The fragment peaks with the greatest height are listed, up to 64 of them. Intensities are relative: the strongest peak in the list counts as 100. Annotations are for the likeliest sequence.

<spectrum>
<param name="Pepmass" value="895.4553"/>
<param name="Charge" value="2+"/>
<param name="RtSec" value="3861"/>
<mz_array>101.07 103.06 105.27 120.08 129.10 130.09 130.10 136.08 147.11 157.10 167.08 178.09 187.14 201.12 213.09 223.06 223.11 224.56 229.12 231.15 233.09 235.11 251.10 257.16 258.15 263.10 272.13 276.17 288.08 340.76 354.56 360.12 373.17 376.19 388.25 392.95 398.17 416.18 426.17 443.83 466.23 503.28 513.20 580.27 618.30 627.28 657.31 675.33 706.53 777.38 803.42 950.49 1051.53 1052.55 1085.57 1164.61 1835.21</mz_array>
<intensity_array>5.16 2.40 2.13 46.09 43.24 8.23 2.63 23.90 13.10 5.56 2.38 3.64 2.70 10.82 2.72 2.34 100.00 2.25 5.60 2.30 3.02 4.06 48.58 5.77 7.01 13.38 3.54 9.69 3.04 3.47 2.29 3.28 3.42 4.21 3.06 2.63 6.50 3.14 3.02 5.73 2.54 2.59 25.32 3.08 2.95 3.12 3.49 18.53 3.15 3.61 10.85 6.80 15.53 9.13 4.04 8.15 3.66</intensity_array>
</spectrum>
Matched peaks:
* 147.11 = y1 +K
* 388.25 = y3 +LQ
* 503.28 = y4 +D
* 618.30 = y5 +D
* 675.33 = y6 +G
* 803.42 = y7 +K
* 950.49 = y8 +F
* 1051.53 = y9 +T
* 1164.61 = y10 +L
* 251.10 = b2 +SY
* 398.17 = b3 +F
* 513.20 = b4 +D
* 129.10 = y1-H2O
* 130.09 = y1-NH3
* 257.16 = y2-H2O
* 258.15 = y2-NH3
* 657.31 = y6-H2O
* 233.09 = b2-H2O
* 223.11 = a2
* 201.12 = internal DI-CO
* 229.12 = internal DI
* 235.11 = internal FD-CO
* 263.10 = internal FD
* 276.17 = internal FK
* 376.19 = internal FDI
* 426.17 = internal YFD
* 101.07 = imm. Q
* 120.08 = imm. F
* 136.08 = imm. Y
Peptide matches: {"SYFDILTFKGDDLQK": "99%"}
Modified residues: none; Molecular formula: C83H124N18O26; Calculated monoisotopic mass: 1788.8934 Da; Bonds covered: 12 of 14; Stretches of unproven order: S1-Y2, L13-Q14

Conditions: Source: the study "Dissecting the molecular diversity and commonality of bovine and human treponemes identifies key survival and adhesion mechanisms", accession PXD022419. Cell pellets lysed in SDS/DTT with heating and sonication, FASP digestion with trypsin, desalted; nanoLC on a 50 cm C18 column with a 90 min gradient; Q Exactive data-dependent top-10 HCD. Recorded for this sample: material: cell pellet. Protein digestion was performed with trypsin. The mass spectrometer was Q Exactive.